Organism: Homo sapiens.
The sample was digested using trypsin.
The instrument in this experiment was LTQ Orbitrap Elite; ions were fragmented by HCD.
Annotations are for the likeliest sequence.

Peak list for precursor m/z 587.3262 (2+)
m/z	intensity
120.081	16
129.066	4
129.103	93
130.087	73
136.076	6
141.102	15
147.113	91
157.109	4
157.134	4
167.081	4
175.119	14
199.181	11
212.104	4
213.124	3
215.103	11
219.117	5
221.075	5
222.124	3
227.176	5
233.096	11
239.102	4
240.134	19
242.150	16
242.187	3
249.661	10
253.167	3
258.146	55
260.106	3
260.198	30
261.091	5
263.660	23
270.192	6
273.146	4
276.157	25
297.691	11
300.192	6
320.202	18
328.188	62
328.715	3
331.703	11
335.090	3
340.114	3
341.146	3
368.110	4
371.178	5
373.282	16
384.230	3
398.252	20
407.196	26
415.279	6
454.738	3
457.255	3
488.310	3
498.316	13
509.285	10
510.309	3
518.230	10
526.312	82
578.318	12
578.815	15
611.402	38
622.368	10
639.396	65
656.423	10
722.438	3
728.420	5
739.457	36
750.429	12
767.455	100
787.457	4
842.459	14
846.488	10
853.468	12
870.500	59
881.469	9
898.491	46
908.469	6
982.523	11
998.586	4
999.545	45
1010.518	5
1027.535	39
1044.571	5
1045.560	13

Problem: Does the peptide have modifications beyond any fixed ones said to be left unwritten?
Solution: None to report.

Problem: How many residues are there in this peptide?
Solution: The peptide has 9 residues.

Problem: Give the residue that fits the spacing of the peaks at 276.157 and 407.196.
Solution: The peaks are 131.039 apart, matching methionine (M) with residue mass 131.040.

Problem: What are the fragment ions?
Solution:
| m/z | ion |
|---|---|
| 147.113 | y(1) |
| 276.157 | y(2) |
| 407.196 | y(3) |
| 270.192 | b(2) |
| 398.252 | b(3) |
| 526.312 | b(4) |
| 263.660 | b(4)++ |
| 639.396 | b(5) |
| 320.202 | b(5)++ |
| 767.455 | b(6) |
| 384.230 | b(6)++ |
| 898.491 | b(7) |
| 1027.535 | b(8) |
| 129.103 | y(1)-H2O |
| 130.087 | y(1)-NH3 |
| 258.146 | y(2)-H2O |
| 518.230 | y(4)-NH3 |
| 253.167 | b(2)-NH3 |
| 509.285 | b(4)-NH3 |
| 622.368 | b(5)-NH3 |
| 750.429 | b(6)-NH3 |
| 881.469 | b(7)-NH3 |
| 1010.518 | b(8)-NH3 |
| 498.316 | a(4) |
| 611.402 | a(5) |
| 739.457 | a(6) |
| 870.500 | a(7) |
| 999.545 | a(8) |
| 578.318 | precursor-H2O++ |
| 578.815 | precursor-NH3++ |
| 233.096 | ME-CO internal |
| 242.150 | LQ internal |
| 260.106 | QM internal |
| 261.091 | ME internal |

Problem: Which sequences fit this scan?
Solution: RLQQLQMEK (confidence 99%)

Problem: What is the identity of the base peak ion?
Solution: The ion observed at m/z 767.455 is b(6). It represents the first 6 residues (RLQQLQ), charge 1+.

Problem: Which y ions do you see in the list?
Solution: y1, y2 and y3.

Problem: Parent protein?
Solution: Transcriptional coactivator YAP1 (YAP1, P46937), residues 307 to 315.

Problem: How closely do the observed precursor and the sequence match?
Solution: The error is +3.6 ppm, given a calculated m/z of 587.3241.